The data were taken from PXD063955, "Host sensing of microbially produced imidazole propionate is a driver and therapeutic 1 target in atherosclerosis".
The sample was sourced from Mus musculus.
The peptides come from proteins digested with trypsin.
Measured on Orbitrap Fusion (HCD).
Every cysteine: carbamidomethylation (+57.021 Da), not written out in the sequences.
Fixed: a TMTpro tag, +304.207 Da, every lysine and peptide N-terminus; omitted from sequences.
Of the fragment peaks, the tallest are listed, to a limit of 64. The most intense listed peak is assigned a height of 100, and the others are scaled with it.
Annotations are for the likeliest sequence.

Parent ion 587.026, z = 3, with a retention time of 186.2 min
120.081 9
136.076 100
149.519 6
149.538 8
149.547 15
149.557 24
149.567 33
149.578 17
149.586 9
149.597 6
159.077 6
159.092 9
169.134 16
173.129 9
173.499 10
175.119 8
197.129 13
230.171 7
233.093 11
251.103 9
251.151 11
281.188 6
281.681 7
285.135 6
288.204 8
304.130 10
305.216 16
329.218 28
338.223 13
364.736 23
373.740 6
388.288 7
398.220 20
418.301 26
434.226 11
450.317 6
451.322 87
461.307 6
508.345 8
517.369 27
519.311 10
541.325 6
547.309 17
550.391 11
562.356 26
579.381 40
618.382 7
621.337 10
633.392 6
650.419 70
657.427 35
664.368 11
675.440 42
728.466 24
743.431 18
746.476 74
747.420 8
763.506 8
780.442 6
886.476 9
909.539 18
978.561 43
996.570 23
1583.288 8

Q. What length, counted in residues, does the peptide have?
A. Peptide length = 11 residues.

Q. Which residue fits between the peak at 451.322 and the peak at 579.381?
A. gap=128.059; residue=glutamine (Q); residue mass=128.059

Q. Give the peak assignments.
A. 136.076 -> imm Y, 159.077 -> int AS, 233.093 -> int YS-18, 251.103 -> int YS, 281.681 -> y2-17^2, 305.216 -> tag ion, 373.740 -> y4-17^2, 418.301 -> b1, 451.322 -> y1, 517.369 -> b2, 562.356 -> y2-17, 579.381 -> y2, 633.392 -> y3-17, 650.419 -> y3, 657.427 -> b4-18, 675.440 -> b4, 728.466 -> b5-18, 746.476 -> b5, 763.506 -> y4, 909.539 -> b6, 978.561 -> b7-18, 996.570 -> b7

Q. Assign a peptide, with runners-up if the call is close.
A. LVASAYSIAQK (confidence 99%)

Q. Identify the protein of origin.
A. 3'(2'),5'-bisphosphate nucleotidase 1 (Bpnt1, Q9Z0S1), residues 11 to 21.

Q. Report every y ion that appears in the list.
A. y1, y2, y3 and y4.

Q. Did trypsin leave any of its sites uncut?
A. No, none.

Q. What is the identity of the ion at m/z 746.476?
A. That peak, m/z 746.476, is b5: the first 5 residues (LVASA), charge 1+.